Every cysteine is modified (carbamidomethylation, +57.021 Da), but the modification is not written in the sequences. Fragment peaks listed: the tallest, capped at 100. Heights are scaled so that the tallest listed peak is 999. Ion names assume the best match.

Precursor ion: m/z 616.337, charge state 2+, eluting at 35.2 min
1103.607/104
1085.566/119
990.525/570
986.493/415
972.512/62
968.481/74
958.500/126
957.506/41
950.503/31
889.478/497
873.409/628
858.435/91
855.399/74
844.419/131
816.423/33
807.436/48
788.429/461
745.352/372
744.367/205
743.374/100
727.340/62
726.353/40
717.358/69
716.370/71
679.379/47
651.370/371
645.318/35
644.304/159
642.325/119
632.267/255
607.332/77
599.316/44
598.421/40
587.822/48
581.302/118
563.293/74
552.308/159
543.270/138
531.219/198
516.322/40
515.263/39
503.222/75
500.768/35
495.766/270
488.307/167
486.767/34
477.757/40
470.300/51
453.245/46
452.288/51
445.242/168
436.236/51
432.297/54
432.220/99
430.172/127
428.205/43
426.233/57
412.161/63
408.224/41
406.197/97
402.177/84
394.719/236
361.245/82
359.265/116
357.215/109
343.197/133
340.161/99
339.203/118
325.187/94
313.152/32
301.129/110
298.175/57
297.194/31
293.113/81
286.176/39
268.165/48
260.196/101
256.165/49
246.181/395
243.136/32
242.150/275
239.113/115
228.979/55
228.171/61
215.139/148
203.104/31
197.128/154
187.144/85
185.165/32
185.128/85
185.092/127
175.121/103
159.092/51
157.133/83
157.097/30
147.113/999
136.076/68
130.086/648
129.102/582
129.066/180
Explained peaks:
* 147.113 = y1
* 130.086 = y1-NH3
* 873.409 = b8
* 129.102 = y1-H2O
* 990.525 = y8
* 889.478 = y7
* 788.429 = y6
* 986.493 = b9
* 246.181 = y2
* 651.370 = y5
* 242.150 = b3
* 495.766 = y8^2
* 394.719 = y6^2
* 744.367 = b7
* 531.219 = int(THYE)
* 129.066 = b2
* 445.242 = y7^2
* 488.307 = y4
* 552.308 = y9^2
* 197.128 = int(LT-H2O)
* 215.139 = int(LT)
* 343.197 = b4
* 185.092 = int(TT-H2O)
* 430.172 = int(HYE)
* 958.500 = a9
* 1085.566 = b10
* 581.302 = b6
* 359.265 = y3
* 239.113 = int(TH)
* 301.129 = int(HY)
* 1103.607 = y9
* 340.161 = int(TTH)
* 406.197 = int(YEI)
* 325.187 = b4-H2O
* 187.144 = int(LT-CO)
* 185.128 = int(AL)
* 402.177 = int(THY)
* 157.133 = int(AL-CO)
* 293.113 = int(YE)
* 607.332 = p-H2O^2
* 503.222 = int(TTHY)
* 563.293 = b6-H2O
* 968.481 = b9-H2O
* 855.399 = b8-H2O
* 716.370 = a7
* 136.076 = imm Y
* 412.161 = int(HYE-H2O)
* 972.512 = y8-H2O
* 228.171 = y2-H2O
* 426.233 = b5-H2O
* 436.236 = y7-H2O^2
* 470.300 = y4-H2O
* 587.822 = y10^2
* 268.165 = int(ALT-H2O)
* 453.245 = int(LTTH)
* 428.205 = b8-H2O^2
* 726.353 = b7-H2O
* 286.176 = int(ALT)
* 243.136 = int(EI)
* 203.104 = int(TT)
Putative IDs:
1. GALTTHYEIVK (prob. 0.99)
Elemental formula: C56H90N14O17
Monoisotopic mass: 1230.6608 Da
Explained intensity: 78%
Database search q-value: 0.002
Precursor neutral mass: 1230.659 Da
Peptide ends: one end was not made by the enzyme
Order not fixed by the main ion series: none

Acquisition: The sample: organism: Metallosphaera javensis and Candidatus Micrarchaeota ARM-1; material: whole cells; treatment: co-culture with symbiont ARM-1. Enzyme: trypsin. The fragmentation method was HCD, and the measurements were made on Orbitrap Exploris 480.